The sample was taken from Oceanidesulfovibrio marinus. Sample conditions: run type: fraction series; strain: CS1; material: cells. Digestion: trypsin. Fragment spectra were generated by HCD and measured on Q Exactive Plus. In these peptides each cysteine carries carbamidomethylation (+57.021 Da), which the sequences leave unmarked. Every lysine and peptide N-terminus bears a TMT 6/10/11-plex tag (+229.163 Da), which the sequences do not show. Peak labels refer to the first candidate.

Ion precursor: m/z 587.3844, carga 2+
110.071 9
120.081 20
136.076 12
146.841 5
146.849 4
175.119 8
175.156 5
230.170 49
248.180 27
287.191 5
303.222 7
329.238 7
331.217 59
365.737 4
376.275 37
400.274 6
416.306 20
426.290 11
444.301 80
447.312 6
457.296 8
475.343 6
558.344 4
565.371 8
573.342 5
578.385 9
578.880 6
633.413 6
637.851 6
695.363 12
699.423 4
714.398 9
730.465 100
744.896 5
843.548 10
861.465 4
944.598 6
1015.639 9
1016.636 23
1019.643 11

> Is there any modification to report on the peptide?
Negative.

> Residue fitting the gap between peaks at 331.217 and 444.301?
For a gap of 113.084, the match is leucine or isoleucine (L/I), with residue mass 113.084.

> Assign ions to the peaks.
whole tag = 230.170 | a1 = 303.222 | b1 = 331.217 | y5(2+) = 365.737 | y1 = 376.275 | a2 = 416.306 | b2-H2O = 426.290 | b2 = 444.301 | y2 = 475.343 | y4 = 633.413 | b5 = 699.423 | y5 = 730.465 | y6 = 843.548

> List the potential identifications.
1) TIPGTVK (prob. 0.95)

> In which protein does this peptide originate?
Transporter (DQK91_07560, A0A6P1ZIP5), residues 8 to 14.

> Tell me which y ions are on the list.
y1, y2, y4, y5 and y6.